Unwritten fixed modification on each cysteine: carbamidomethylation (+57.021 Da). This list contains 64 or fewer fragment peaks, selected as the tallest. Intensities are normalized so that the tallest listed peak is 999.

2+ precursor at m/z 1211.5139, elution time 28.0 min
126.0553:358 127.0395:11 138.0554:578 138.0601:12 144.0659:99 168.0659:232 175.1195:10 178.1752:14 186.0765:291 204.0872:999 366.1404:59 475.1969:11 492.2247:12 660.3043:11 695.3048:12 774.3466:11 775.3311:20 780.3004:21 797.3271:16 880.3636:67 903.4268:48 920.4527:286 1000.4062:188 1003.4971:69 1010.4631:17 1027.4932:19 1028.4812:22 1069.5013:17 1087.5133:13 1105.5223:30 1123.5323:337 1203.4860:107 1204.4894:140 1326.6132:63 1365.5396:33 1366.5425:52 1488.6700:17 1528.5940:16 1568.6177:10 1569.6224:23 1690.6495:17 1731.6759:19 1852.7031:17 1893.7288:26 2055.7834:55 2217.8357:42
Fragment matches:
  204.09 ox HexNAc
  138.06 ox HexNAc fragment
  1123.53 Y1
  186.08 ox HexNAc-H2O
  920.45 Y0
  168.07 ox HexNAc-2H2O
  144.07 ox HexNAc fragment
  1326.61 Y2
  366.14 ox HexHexNAc
  1488.67 Y3
  492.22 y4
  660.30 b6
  774.35 b7
  475.20 y4-NH3
Best candidate: LSVECAN(HexNAc5Hex3)K
Match probability: 90%
Competing matches: -
Mods: an N-glycan of composition HexNAc5Hex3 on N7; Formula: C95H160N16O54S; Calculated mass: 2420.9987 Da; Error: +6.0 ppm; Backbone bonds with an ion: 3 of 7; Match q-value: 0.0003; Stretches of unproven order: L1-E4, C5-A6

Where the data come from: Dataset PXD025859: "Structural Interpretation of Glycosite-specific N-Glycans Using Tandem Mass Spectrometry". Experimental condition: organism: Mus musculus; material: brain; treatment: sialidase. Enzyme: trypsin. The measurements used Orbitrap Fusion Lumos as the mass spectrometer and HCD for fragmentation.